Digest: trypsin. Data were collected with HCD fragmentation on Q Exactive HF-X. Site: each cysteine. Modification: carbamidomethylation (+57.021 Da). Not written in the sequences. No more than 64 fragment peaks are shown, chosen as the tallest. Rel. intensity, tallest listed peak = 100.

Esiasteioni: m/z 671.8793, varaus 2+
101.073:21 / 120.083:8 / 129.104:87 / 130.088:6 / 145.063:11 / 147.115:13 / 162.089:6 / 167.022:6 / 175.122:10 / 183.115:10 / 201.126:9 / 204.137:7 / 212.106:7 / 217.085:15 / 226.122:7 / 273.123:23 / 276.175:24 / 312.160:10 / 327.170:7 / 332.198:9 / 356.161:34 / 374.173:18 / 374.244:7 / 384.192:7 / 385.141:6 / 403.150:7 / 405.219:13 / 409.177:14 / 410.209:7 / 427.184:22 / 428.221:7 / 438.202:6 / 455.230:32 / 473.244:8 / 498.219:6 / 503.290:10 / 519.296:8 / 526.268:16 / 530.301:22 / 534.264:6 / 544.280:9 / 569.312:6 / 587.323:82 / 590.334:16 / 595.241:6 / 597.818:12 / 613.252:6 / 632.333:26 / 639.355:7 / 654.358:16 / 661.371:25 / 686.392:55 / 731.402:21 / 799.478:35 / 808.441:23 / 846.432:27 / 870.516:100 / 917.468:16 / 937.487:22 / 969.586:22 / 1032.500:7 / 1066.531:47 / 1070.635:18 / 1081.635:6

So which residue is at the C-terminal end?
It is lysine (K).

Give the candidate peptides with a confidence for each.
SGQTVAIVGPTGAGK
Probability correct: 99%
Also possible: none

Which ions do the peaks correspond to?
immonium Q (101.073), y1-H2O (129.104), y1-NH3 (130.088), b2 (145.063), y1 (147.115), internal TV-H2O (183.115), internal TV (201.126), y2 (204.137), b3 (273.123), internal PTGA (327.170), y4 (332.198), b4-H2O (356.161), b4 (374.173), internal PTGAG (384.192), b5-H2O (455.230), b5 (473.244), b6-H2O (526.268), y6 (530.301), b6 (544.280), y7-H2O (569.312), y7 (587.323), b7-H2O (639.355), y8 (686.392), y9 (799.478), y10 (870.516), y11 (969.586), y12 (1070.635)
Another precursor seems to contribute: FKEEFAAAATTR, charge 2, m/z 671.35; its peaks: y1 (175.122), b2 (276.175), b3 (405.219), y5 (519.296), b4 (534.264), y6 (590.334), y7 (661.371), y8 (808.441), y9 (937.487), b10 (1066.531)